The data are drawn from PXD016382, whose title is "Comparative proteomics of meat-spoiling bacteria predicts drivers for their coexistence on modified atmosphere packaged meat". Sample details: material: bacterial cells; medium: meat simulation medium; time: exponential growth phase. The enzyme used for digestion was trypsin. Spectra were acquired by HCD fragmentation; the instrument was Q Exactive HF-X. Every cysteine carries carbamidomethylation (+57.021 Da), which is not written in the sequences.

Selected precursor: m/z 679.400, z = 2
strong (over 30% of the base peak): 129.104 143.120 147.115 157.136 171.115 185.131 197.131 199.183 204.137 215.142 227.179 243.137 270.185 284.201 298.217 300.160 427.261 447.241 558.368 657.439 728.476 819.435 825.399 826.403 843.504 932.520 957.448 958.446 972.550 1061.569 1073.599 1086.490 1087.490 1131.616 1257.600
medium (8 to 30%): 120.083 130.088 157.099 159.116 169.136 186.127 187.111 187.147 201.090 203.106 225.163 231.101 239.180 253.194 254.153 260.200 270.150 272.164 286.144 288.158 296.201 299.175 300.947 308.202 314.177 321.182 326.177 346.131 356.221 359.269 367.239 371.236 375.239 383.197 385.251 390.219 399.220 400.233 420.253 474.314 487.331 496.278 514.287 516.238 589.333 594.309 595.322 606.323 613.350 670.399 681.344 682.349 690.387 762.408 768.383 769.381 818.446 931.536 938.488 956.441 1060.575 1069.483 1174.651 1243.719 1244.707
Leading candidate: LLAELQTDVSLR
P(correct): 0.90
Could also be: none found
Modifications: none; Formula: C59H104N16O20; Calculated mass: 1356.7613 Da; Explained intensity: 13%; Protein: Large ribosomal subunit assembly factor BipA (typA, A0A1D2L7H3); Protein positions: 339-350; Organism: Brochothrix thermosphacta; Residues the ladder does not order: S10-R12
Fragment assignments: 199.183 = a2, 227.179 = b2, 298.217 = b3, 375.239 = y3, 427.261 = b4, 474.314 = y4, 589.333 = y5, 670.399 = parent-H2O++, 690.387 = y6, 818.446 = y7, 931.536 = y8, 1060.575 = y9, 1131.616 = y10, 1244.707 = y11
Likely also present: LGLTEDAVAQVIK [z=2] - 147.115 = y1, 171.115 = b2, 260.200 = y2, 284.201 = b3, 359.269 = y3, 385.251 = b4, 487.331 = y4, 558.368 = y5, 657.439 = y6, 728.476 = y7, 843.504 = y8, 972.550 = y9, 1073.599 = y10